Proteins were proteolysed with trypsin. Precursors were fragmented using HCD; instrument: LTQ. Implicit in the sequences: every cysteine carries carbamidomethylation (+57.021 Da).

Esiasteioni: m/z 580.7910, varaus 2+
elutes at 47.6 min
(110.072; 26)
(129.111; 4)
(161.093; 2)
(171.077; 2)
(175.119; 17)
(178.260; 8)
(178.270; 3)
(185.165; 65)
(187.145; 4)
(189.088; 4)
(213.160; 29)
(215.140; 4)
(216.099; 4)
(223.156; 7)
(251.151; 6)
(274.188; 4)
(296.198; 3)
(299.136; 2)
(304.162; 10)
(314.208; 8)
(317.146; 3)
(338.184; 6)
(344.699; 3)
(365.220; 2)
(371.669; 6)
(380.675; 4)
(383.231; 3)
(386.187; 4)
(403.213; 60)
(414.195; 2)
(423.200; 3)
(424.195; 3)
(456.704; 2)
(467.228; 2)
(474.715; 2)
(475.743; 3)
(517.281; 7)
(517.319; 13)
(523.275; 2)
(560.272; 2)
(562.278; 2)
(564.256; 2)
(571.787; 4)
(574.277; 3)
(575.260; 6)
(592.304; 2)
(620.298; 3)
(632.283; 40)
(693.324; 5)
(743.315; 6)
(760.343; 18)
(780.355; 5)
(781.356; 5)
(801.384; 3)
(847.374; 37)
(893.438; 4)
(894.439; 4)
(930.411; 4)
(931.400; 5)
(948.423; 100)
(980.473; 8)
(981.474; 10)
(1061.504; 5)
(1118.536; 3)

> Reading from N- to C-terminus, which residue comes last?
Arginine, written R.

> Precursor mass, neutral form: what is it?
1159.567 Da = 2 × (m/z − 1.00728).

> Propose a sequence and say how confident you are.
VITSQGGDPMR
Certainty: secure, 99%
Also possible: n/a

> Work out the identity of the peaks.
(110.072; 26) none
(129.111; 4) none
(161.093; 2) internal TS-CO
(171.077; 2) internal TS-H2O
(175.119; 17) y1+
(178.260; 8) none
(178.270; 3) none
(185.165; 65) a2+
(187.145; 4) internal IT-CO
(189.088; 4) internal TS
(213.160; 29) b2+
(215.140; 4) internal IT
(216.099; 4) internal SQ
(223.156; 7) none
(251.151; 6) none
(274.188; 4) none
(296.198; 3) b3-H2O+
(299.136; 2) internal TSQ-H2O
(304.162; 10) none
(314.208; 8) b3+
(317.146; 3) internal TSQ
(338.184; 6) none
(344.699; 3) none
(365.220; 2) none
(371.669; 6) y7-H2O++
(380.675; 4) y7++
(383.231; 3) b4-H2O+
(386.187; 4) y3-NH3+
(403.213; 60) y3+
(414.195; 2) none
(423.200; 3) none
(424.195; 3) y8++
(456.704; 2) none
(467.228; 2) none
(474.715; 2) y9++
(475.743; 3) none
(517.281; 7) none
(517.319; 13) none
(523.275; 2) none
(560.272; 2) none
(562.278; 2) none
(564.256; 2) none
(571.787; 4) precursor-H2O++
(574.277; 3) none
(575.260; 6) y5+
(592.304; 2) none
(620.298; 3) none
(632.283; 40) y6+
(693.324; 5) none
(743.315; 6) y7-NH3+
(760.343; 18) y7+
(780.355; 5) none
(781.356; 5) none
(801.384; 3) none
(847.374; 37) y8+
(893.438; 4) none
(894.439; 4) none
(930.411; 4) y9-H2O+
(931.400; 5) y9-NH3+
(948.423; 100) y9+
(980.473; 8) none
(981.474; 10) none
(1061.504; 5) y10+
(1118.536; 3) none
Another precursor seems to contribute: HLMTHHSLSPEEYR [z=3] - b2+ 251.151, y2+ 338.184, y3+ 467.228, b5+ 620.298, y5+ 693.324, y6+ 780.355, y7+ 893.438, y8+ 980.473